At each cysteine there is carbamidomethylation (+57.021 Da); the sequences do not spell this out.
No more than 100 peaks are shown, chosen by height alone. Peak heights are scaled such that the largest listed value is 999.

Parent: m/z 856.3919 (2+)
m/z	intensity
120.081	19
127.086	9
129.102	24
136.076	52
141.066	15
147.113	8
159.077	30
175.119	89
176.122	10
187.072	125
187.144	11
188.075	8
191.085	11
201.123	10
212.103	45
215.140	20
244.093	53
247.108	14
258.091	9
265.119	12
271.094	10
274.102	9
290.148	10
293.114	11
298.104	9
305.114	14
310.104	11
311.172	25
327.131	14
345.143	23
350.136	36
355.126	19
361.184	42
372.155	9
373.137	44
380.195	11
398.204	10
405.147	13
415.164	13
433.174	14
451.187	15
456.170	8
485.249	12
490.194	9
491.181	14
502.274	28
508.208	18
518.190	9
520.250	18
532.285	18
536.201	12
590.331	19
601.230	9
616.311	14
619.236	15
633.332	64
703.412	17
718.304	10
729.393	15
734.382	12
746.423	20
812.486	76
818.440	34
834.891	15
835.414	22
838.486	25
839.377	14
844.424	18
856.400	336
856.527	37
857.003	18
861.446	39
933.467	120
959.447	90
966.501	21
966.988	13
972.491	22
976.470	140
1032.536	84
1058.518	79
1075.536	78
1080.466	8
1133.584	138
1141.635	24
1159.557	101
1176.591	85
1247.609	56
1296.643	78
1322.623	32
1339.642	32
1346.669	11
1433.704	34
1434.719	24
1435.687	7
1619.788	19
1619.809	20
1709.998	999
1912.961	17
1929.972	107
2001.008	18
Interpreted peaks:
y1: 175.119
y2: 290.148
y3: 361.184
y4: 532.285
y5: 633.332
y6: 746.423
y7: 861.446
y8: 976.470
y9: 1075.536
y10: 1176.591
y11: 1339.642
b2: 187.072
b3: 244.093
b4: 373.137
b5: 536.201
y5-NH3: 616.311
y6-NH3: 729.393
y7-NH3: 844.424
y8-NH3: 959.447
y9-NH3: 1058.518
y10-NH3: 1159.557
y11-NH3: 1322.623
b4-H2O: 355.126
b5-H2O: 518.190
b6-H2O: 619.236
b7-H2O: 718.304
a2: 159.077
a4: 345.143
a5: 508.208
prec^2: 856.400
GEY internal: 350.136
GEYT internal: 451.187
imm(Y): 136.076
y1 13C: 176.122
b2 13C: 188.075
Top hit: GEGEYTVDDITK(carb)ADR
Match confidence: 90%
Other contenders: none found
Modifications: carbamylation on K12; Chemical formula: C70H110N20O30; Error: -0.2 ppm; Explained intensity: 41%; Observed mass: 1710.769 Da; Stretches of unproven order: G1-E2

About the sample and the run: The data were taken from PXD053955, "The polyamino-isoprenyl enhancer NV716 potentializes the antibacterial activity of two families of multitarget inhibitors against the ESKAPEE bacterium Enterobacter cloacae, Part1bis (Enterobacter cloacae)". The sample derives from Enterobacter cloacae. Proteins were digested with trypsin. Spectrometer: Q Exactive Plus. The peak lists were processed by MaxQuant, which moves fragments of known charge to their 1+ m/z.